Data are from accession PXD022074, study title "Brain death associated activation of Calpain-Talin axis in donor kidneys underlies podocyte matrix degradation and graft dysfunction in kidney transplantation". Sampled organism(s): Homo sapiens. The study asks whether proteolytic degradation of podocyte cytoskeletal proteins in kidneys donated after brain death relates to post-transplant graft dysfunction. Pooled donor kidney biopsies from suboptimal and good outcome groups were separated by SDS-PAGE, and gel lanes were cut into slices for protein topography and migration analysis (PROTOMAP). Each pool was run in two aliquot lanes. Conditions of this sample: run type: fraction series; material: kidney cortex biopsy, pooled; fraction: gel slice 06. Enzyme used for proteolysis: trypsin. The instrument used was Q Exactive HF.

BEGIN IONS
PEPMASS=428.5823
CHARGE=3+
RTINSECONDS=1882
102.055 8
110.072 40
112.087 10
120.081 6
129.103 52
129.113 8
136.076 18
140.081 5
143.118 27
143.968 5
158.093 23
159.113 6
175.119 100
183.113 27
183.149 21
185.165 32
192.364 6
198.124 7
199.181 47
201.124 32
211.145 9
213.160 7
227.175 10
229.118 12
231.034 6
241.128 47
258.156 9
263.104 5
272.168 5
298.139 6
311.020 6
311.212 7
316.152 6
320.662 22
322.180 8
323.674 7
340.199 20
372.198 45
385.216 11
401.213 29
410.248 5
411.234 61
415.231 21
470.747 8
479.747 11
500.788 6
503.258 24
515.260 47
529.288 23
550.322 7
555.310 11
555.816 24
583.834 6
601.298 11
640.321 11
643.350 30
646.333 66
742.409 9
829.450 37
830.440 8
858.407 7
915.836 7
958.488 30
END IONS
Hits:
  ILVESVKNPER [high]
Modified residues: none
Chemical formula: C56H98N16O18
Error: +0.4 ppm
Share of listed intensity explained: 41%
Backbone bonds with an ion: 8 of 10
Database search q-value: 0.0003
Protein match: Pleckstrin homology domain-containing family A member 7 (PLEKHA7, Q6IQ23)
Location: 831-841
Organism: Homo sapiens
Measured neutral mass: 1282.725 Da
Ions assigned: 102.055 = imm(E), 112.087 = imm(R-NH3), 129.113 = imm(R), 158.093 = y1-NH3, 175.119 = y1, 199.181 = a2, 227.175 = b2, 298.139 = internal VES-H2O, 316.152 = internal VES, 322.180 = y5++, 340.199 = internal KNP, 401.213 = y3, 415.231 = y7++, 470.747 = y8-H2O++, 479.747 = y8++, 515.260 = y4, 529.288 = y9++, 555.310 = b10++, 643.350 = y5, 742.409 = y6, 829.450 = y7, 958.488 = y8